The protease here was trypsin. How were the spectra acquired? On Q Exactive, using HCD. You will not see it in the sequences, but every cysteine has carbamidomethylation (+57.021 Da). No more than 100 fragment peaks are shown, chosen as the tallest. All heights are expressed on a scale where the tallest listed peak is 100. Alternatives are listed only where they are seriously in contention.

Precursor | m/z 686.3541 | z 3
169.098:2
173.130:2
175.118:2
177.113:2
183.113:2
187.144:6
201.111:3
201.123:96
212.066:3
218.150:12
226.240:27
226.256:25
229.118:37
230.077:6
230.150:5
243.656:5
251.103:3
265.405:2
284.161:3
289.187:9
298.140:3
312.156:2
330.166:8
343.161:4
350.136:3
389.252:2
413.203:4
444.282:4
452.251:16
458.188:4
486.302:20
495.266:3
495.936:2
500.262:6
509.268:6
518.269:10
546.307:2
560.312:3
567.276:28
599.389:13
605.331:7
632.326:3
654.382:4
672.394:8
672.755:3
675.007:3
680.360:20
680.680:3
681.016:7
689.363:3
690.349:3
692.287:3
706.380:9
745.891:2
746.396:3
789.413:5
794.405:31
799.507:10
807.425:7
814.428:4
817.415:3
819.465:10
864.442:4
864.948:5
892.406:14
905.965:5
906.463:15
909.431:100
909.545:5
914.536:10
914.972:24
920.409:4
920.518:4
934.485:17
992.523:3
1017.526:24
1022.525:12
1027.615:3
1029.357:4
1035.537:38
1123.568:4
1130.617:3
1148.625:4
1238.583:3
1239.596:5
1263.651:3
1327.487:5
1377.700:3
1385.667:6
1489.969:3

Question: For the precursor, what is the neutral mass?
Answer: 2056.040 Da; that is (m/z − 1.00728) times 3.

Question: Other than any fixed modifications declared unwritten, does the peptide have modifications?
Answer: Modifications to report: none.

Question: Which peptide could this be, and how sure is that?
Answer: DLTTKLFDTIDNLDYAAK (99%)

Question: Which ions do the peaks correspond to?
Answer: a2 at 201.123 | y2 at 218.150 | b2 at 229.118 | internal DN at 230.077 | internal TK at 230.150 | y3 at 289.187 | b3-H2O at 312.156 | b3 at 330.166 | internal IDN at 343.161 | internal DYA at 350.136 | b4-H2O at 413.203 | internal LTTK at 444.282 | y4 at 452.251 | internal DNLD at 458.188 | b9-H2O^2+ at 509.268 | b9^2+ at 518.269 | y5 at 567.276 | b11^2+ at 632.326 | b6-H2O at 654.382 | b6 at 672.394 | y6 at 680.360 | precursor-NH3^3+ at 680.680 | b13^2+ at 745.891 | b13^2+ isotope at 746.396 | y7 at 794.405 | b7 at 819.465 | y15^2+ at 864.442 | y15^2+ isotope at 864.948 | y8-NH3 at 892.406 | y16-H2O^2+ at 905.965 | y16-NH3^2+ at 906.463 | y8 at 909.431 | y16^2+ at 914.972 | b8 at 934.485 | b9-H2O at 1017.526 | y9 at 1022.525 | b9 at 1035.537 | y10 at 1123.568 | b10-H2O at 1130.617 | b10 at 1148.625 | y11 at 1238.583 | b11 at 1263.651 | b12 at 1377.700 | y12 at 1385.667

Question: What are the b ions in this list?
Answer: b2, b3, b6, b7, b8, b9, b10, b11, b12 and b13.

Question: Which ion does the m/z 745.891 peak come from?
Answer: The ion b13^2+ gives the peak at m/z 745.891; it corresponds to the first 13 residues (DLTTKLFDTIDNL), charge 2+.